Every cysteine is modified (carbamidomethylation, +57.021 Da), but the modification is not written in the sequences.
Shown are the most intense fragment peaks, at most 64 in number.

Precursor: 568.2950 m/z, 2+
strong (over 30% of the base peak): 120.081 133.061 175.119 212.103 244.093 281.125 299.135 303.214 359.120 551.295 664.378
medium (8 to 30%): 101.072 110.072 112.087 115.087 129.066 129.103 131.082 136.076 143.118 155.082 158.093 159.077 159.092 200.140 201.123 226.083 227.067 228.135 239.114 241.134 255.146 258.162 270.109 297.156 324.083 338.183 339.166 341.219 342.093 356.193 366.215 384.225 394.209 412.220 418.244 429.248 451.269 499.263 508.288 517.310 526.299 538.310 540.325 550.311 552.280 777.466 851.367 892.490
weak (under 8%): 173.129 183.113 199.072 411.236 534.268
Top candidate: DQDLFVDKR, highly likely
Modifications: none | Formula: C49H78N14O17 | Precursor mass error: +7.5 ppm | Intensity explained: 41% | Cleavages seen: 7 of 8 | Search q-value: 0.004 | Peptide ends: one end was not made by the enzyme
Peak labels: y2 = 303.214; y1 = 175.119; immonium F = 120.081; b3 = 359.120; y5 = 664.378; b2 = 244.093; y7 = 892.490; b3-NH3 = 342.093; immonium Q = 101.072; y1-NH3 = 158.093; y6 = 777.466; b2-NH3 = 227.067; immonium R-NH3 = 112.087; y4 = 517.310; b2-H2O = 226.083; y3 = 418.244

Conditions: The sample originates from Arabidopsis thaliana. Protein digestion was performed with trypsin. Run on Q Exactive Plus, fragmented with HCD.